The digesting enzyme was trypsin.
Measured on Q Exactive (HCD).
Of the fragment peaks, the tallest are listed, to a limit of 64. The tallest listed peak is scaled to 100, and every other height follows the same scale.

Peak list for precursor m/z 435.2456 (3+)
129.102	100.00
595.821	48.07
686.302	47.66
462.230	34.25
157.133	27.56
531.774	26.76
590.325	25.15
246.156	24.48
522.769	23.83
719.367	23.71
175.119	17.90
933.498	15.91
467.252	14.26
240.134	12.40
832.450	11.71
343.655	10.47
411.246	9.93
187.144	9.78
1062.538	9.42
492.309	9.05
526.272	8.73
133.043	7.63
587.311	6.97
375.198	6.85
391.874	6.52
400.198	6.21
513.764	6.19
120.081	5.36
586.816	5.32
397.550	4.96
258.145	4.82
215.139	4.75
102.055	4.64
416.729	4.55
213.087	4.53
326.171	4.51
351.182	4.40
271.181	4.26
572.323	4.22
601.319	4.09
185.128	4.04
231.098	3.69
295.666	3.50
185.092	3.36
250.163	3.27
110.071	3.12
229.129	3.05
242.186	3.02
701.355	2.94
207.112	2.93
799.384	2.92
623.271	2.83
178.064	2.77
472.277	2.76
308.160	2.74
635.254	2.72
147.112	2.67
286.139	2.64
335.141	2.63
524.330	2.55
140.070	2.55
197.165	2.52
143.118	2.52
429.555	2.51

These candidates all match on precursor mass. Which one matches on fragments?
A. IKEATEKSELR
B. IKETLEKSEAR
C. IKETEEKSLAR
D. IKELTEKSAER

Answer: B, IKETLEKSEAR. b and y ions with a match: 7 for A, 16 for B, 12 for C and 12 for D.

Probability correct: 99%
Fragment matches: 102.055 = imm E | 175.119 = y1 | 187.144 = internal TL-CO | 213.087 = internal ET-H2O | 215.139 = internal TL | 229.129 = y2-NH3 | 231.098 = internal ET | 240.134 = internal KE-H2O | 242.186 = b2 | 246.156 = y2 | 258.145 = internal KE | 295.666 = y5^2+ | 351.182 = y6-H2O^2+ | 375.198 = y3 | 397.550 = y10^3+ | 416.729 = y7^2+ | 462.230 = y4 | 467.252 = y8^2+ | 472.277 = b4 | 522.769 = y9-H2O^2+ | 531.774 = y9^2+ | 586.816 = y10-H2O^2+ | 587.311 = y10-NH3^2+ | 590.325 = y5 | 595.821 = y10^2+ | 701.355 = y6-H2O | 719.367 = y6 | 832.450 = y7 | 933.498 = y8 | 1062.538 = y9